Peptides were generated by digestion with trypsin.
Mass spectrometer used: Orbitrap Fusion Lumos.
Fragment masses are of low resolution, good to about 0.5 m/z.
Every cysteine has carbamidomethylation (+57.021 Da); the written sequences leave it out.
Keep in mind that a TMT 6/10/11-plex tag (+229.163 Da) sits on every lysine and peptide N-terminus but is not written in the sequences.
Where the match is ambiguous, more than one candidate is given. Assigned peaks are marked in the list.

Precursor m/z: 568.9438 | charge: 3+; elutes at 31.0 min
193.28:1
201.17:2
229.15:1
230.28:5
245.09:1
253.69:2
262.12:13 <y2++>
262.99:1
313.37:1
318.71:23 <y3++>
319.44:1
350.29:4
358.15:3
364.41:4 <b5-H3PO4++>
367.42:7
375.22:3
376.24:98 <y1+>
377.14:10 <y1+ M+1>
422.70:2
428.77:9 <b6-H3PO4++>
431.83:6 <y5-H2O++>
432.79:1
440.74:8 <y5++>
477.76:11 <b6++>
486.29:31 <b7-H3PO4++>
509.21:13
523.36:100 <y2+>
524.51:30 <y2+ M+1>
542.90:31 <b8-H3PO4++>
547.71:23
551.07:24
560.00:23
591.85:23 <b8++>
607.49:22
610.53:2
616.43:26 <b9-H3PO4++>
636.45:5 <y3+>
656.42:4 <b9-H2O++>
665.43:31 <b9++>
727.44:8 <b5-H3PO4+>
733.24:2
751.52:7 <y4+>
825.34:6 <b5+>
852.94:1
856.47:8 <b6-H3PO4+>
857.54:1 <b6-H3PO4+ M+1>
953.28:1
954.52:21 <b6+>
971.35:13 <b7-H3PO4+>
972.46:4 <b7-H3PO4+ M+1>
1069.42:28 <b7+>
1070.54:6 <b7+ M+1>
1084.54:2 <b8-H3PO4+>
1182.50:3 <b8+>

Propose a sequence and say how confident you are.
EGES(+79.97)LEDLM(+15.99)K
Reliability: 99%

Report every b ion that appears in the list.
b5, b6, b7, b8 and b9.

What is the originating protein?
Plastin-2 (LCP1, P13796), residues 254 to 263.

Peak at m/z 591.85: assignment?
That's b8++ at m/z 591.85, in other words the first 8 residues (EGESLEDL), charge 2+.